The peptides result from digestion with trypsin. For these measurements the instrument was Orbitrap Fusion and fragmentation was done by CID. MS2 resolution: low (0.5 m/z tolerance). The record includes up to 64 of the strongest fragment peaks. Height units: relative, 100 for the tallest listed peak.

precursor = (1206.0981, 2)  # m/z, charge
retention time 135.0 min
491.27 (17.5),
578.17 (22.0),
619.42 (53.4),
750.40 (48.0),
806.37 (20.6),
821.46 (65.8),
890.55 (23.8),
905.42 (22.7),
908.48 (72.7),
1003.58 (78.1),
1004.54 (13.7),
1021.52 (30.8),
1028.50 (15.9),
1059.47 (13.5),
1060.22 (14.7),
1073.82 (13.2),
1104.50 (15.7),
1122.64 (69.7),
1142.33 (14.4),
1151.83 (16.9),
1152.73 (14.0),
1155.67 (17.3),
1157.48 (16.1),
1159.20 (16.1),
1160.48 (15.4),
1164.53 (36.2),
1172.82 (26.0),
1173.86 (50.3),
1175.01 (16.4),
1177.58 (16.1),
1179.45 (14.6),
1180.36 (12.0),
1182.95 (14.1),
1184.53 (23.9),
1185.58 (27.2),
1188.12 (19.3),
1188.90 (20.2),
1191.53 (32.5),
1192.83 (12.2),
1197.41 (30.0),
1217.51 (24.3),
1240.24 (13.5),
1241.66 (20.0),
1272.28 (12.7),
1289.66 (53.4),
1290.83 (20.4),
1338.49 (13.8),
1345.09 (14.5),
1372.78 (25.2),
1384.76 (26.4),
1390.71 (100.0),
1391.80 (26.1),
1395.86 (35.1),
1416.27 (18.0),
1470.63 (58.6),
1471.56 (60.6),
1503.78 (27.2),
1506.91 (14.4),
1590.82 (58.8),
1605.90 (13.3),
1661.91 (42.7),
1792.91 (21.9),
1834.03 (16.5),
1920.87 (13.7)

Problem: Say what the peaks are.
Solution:
- y5, 578.17
- y7 +VE, 806.37
- y8 +V, 905.42
- y12, 1289.66
- y13 +T, 1390.71
- y14 +I, 1503.78
- y15 +S, 1590.82
- y16 +A, 1661.91
- y17 +M, 1792.91
- y18 +Q, 1920.87
- b2 +(+229.16)-NF, 491.27
- b3 +Q, 619.42
- b4 +M, 750.40
- b5 +A, 821.46
- b6 +S, 908.48
- b7 +I, 1021.52
- b8 +T, 1122.64
- b12, 1506.91
- b13 +V, 1605.90
- b15 +VE, 1834.03
- y11-NH3, 1185.58
- y13-H2O, 1372.78
- b6-H2O, 890.55
- b7-H2O, 1003.58
- precursor-H2O²⁺, 1197.41
- y12 13C, 1290.83
- y13 13C, 1391.80

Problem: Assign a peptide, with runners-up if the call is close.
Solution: {"(+229.16)-NFQMASITSPSLVVEC(+57.02)GGER": "99%"}

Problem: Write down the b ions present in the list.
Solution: b2, b3, b4, b5, b6, b7, b8, b12, b13 and b15.

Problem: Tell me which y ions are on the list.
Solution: y5, y7, y8, y12, y13, y14, y15, y16, y17 and y18.